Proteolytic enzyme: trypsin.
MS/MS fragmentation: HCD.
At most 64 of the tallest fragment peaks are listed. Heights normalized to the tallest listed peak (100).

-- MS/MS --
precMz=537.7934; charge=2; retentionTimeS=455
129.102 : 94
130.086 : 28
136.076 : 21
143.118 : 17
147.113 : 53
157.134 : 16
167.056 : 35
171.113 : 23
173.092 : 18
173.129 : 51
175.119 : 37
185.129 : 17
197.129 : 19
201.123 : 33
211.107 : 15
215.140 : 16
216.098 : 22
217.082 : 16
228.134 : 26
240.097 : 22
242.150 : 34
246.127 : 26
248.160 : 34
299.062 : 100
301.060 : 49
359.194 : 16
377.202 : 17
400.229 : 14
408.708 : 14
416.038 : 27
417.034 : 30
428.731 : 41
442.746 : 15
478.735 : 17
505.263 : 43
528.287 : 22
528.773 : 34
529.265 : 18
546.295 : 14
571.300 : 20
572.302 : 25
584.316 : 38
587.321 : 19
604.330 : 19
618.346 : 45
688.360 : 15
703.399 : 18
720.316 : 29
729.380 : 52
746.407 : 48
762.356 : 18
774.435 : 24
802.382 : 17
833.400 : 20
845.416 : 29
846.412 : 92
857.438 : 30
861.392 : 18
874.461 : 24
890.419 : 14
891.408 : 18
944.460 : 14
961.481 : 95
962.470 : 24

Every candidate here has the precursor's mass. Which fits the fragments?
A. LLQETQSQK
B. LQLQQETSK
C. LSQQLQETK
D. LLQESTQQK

LSQQLQETK, option C.

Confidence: confident
Peak assignments: 961.48 y8, 129.10 y1-18, 147.11 y1, 729.38 y6-17, 173.13 a2, 746.41 y6, 618.35 y5, 505.26 y4, 428.73 y7-18^2+, 248.16 y2, 201.12 b2, 857.44 y7-17, 130.09 y1-17, 874.46 y7, 377.20 y3, 359.19 y3-18, 944.46 y8-17